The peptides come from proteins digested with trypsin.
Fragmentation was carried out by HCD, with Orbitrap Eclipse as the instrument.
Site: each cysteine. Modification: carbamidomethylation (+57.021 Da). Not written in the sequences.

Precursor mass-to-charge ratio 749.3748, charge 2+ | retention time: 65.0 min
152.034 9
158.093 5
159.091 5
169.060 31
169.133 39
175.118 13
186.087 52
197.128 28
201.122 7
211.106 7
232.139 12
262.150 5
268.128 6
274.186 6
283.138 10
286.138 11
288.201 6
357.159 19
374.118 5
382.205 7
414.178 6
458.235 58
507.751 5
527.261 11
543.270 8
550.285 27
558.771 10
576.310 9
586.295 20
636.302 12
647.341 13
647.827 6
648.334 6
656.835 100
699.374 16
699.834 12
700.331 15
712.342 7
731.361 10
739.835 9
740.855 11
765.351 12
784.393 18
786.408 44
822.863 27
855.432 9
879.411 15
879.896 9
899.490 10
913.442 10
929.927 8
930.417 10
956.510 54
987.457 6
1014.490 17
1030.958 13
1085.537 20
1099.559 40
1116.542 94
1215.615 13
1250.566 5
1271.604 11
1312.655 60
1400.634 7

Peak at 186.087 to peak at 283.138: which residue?
Subtraction gives 97.051, which matches the residue mass of proline (P) (97.053).

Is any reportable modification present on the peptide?
No, there is none to report.

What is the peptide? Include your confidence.
  GQPVCGLSLQPEGR - confident

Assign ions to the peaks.
ion	m/z
y1	175.118
y2	232.139
y4	458.235
y5	586.295
y6	699.374
y7	786.408
y8	899.490
y9	956.510
y10	1116.542
y10 2+	558.771
y11	1215.615
y12	1312.655
y12 2+	656.835
b2	186.087
b3	283.138
b4	382.205
b7	712.342
y12-H2O 2+	647.827
b2-NH3	169.060
a2	158.093
precursor-NH3 2+	740.855
internal PV-CO	169.133
internal PV	197.128
internal LS	201.122
internal PVC	357.159
internal PVCG	414.178
internal PVCGL	527.261
y12-H2O 2+ 13C	648.334
Probably co-isolated: ANSDTLDEEWATEHASQVSR (3+), giving y2 262.150, y5 576.310, y6 647.341, y8 913.442, y9 1014.490, y11 1271.604